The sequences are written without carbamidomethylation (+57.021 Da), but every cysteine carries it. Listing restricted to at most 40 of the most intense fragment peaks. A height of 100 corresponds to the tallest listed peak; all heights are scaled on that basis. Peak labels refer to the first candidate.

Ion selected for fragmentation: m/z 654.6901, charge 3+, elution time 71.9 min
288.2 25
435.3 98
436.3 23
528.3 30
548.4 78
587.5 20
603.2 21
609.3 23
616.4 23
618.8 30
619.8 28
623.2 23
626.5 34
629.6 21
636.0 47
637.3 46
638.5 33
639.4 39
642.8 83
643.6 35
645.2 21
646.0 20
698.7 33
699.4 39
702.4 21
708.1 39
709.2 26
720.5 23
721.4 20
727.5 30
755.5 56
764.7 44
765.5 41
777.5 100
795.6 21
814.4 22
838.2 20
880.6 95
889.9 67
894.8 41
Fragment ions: 288.2 = y_2 | 435.3 = y_3 | 436.3 = y_3 isotope | 528.3 = b_5 | 548.4 = y_4 | 609.3 = y_11-H2O++ | 618.8 = y_11++ | 702.4 = y_6-H2O | 708.1 = b_14++ | 720.5 = y_6 | 727.5 = b_7 | 755.5 = b_15-H2O++ | 764.7 = b_15++ | 777.5 = y_7 | 814.4 = b_8 | 838.2 = b_16++ | 889.9 = y_16++ | 894.8 = b_17++
First choice: AITELQASELEGATLFLR [99%]
Mods: none
Molecular formula: C87H144N22O29
Theoretical neutral mass: 1961.0470 Da
Precursor error: +0.8 ppm
Intensity explained: 50%
Backbone bonds with an ion: 10 of 17
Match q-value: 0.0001
From protein: RNA-binding protein, putative (Tb10.406.0050, Q389P7)
Location: 242-259
Organism: Trypanosoma brucei
Observed mass: 1961.048 Da
Residues whose order the peaks leave open: A1-I2, T3-L5, Q6-A7, E9-E11, A13-T14

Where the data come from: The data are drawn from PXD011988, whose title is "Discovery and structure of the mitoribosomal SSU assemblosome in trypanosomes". The biological source of the sample is Trypanosoma brucei brucei TREU927. The sample: strain: TREU927; material: affinity-purified mitoribosomal small subunit assembly intermediate. Digestion enzyme: trypsin. Instrument for these spectra: LTQ Orbitrap Elite. MS2 resolution: low (0.5 m/z tolerance).